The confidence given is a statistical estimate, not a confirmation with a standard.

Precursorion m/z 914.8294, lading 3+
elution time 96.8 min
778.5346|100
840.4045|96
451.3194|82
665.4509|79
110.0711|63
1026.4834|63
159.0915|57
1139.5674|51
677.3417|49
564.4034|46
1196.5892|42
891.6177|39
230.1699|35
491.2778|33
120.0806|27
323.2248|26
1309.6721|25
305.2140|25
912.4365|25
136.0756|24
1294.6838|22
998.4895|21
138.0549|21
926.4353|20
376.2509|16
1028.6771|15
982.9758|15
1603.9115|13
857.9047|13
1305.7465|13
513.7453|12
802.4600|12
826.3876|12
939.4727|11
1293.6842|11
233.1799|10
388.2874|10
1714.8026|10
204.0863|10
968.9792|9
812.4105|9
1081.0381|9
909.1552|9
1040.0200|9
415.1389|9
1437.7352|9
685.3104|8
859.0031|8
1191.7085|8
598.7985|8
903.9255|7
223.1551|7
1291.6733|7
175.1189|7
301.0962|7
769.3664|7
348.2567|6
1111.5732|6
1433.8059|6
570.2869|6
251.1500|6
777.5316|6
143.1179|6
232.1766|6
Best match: [TMTpro]-ADGEYWLGLQNM[Dioxidation]HLLTLK[TMTpro]
Posterior probability: 0.90
Not ruled out: none close
Precursor error: -1.6 ppm; Matched intensity: 78%; Source protein: Microfibril-associated glycoprotein 4 (MFAP4, P55083); Species: Homo sapiens; Neutral mass: 2741.466 Da
Identified fragments: imm. H at 110.0711, imm. Y at 136.0756, imm. W at 159.0915, HL-CO internal at 223.1551, HL internal at 251.1500, M[Dioxidation]H internal at 301.0962, tag ion at 305.2140, a1 at 348.2567, b1 at 376.2509, NM[Dioxidation]H internal at 415.1389, y1 at 451.3194, b2 at 491.2778, y2 at 564.4034, y3 at 665.4509, b4 at 677.3417, y4 at 778.5346, y11²⁺ at 802.4600, a5 at 812.4105, b5 at 840.4045, y12²⁺ at 859.0031, y5 at 891.6177, p-NH3³⁺ at 909.1552, b13²⁺ at 926.4353, b14²⁺ at 982.9758, a6 at 998.4895, b6 at 1026.4834, y6 at 1028.6771, b16-H2O²⁺ at 1081.0381, a7 at 1111.5732, b7 at 1139.5674, y7 at 1191.7085, b8 at 1196.5892, b9-H2O at 1291.6733, y8 at 1305.7465, b9 at 1309.6721, y9 at 1433.8059, b10 at 1437.7352, y11 at 1603.9115, b12 at 1714.8026

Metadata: The sample under study is from Homo sapiens. The digestion used trypsin. Acquisition details: instrument Orbitrap Exploris 480, fragmentation HCD.